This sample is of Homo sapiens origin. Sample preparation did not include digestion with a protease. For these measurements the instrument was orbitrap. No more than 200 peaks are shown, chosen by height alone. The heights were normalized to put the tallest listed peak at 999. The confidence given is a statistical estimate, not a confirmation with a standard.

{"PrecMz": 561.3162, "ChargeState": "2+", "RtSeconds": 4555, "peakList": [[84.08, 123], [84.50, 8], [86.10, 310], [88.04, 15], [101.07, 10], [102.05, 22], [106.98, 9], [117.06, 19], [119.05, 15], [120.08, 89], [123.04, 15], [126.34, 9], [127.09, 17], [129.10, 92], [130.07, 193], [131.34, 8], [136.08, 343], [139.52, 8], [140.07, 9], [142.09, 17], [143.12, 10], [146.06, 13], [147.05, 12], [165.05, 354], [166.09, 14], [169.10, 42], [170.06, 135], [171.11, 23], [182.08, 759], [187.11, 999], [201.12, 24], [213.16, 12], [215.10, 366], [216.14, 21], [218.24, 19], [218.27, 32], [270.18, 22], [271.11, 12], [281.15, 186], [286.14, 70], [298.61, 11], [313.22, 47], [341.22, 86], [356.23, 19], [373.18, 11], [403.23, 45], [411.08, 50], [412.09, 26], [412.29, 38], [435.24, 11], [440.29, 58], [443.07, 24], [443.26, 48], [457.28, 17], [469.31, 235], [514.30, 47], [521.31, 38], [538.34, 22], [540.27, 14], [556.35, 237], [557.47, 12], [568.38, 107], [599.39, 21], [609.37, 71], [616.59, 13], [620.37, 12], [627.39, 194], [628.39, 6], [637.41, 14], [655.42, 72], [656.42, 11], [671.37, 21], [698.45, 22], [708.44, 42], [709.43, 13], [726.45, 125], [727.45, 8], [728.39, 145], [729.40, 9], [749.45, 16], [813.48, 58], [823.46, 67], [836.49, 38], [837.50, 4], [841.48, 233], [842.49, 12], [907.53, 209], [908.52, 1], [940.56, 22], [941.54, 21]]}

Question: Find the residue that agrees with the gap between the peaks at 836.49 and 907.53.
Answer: The two peaks differ by 71.04; this matches alanine (A), residue mass 71.04.

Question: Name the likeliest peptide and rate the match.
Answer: DVASKGLGLVY
Match confidence: very high

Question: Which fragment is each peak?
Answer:
- y1+, 182.08
- y2+, 281.15
- y7+, 749.45
- y8+, 836.49
- y9+, 907.53
- b2+, 215.10
- b3+, 286.14
- b4+, 373.18
- b7+, 671.37
- b8+, 728.39
- b9+, 841.48
- b10+, 940.56
- b6-H2O+, 540.27
- b9-H2O+, 823.46
- a1+, 88.04
- a2+, 187.11
- int(VA-CO), 143.12
- int(VA), 171.11
- int(LV), 213.16
- int(SK), 216.14
- int(GLV), 270.18
- int(GLGL), 341.22
- int(KGLG), 356.23
- imm. K-NH3, 84.08
- imm. L/I, 86.10
- imm. Y, 136.08
- b8+ iso1, 729.40
- y8+ iso1, 837.50
- b9+ iso1, 842.49

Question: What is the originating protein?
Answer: Proteasome adapter and scaffold protein ECM29 (ECPAS, Q5VYK3), residues 1003 to 1013.

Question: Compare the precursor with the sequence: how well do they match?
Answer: m/z calculated: 561.3137. Resulting error: +4.5 ppm.